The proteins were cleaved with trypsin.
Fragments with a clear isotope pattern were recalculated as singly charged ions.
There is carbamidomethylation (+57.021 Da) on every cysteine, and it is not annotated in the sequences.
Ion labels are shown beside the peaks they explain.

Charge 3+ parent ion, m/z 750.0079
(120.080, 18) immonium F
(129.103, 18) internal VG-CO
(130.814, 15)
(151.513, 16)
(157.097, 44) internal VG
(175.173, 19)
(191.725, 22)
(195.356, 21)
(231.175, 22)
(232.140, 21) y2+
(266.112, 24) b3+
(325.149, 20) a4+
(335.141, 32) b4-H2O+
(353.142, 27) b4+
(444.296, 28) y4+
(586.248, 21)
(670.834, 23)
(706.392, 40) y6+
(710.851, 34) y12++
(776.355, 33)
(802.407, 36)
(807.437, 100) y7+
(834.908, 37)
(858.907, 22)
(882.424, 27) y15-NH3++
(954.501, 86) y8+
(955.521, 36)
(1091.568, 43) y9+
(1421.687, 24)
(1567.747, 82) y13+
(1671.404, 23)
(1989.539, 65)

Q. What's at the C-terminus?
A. Arginine, written R.

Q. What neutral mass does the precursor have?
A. 2247.002 Da [(m/z − 1.00728) × 3].

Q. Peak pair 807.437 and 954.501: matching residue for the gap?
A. gap=147.064; residue=phenylalanine (F); residue mass=147.068

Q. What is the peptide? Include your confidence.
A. [-17.0265]-QGPSDNVM[+15.9949]NNTHFTFDLVGR
Chance of being right: 0.99
Other contenders: nothing close

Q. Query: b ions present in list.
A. b3 and b4.

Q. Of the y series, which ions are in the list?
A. y2, y4, y6, y7, y8, y9, y12 and y13.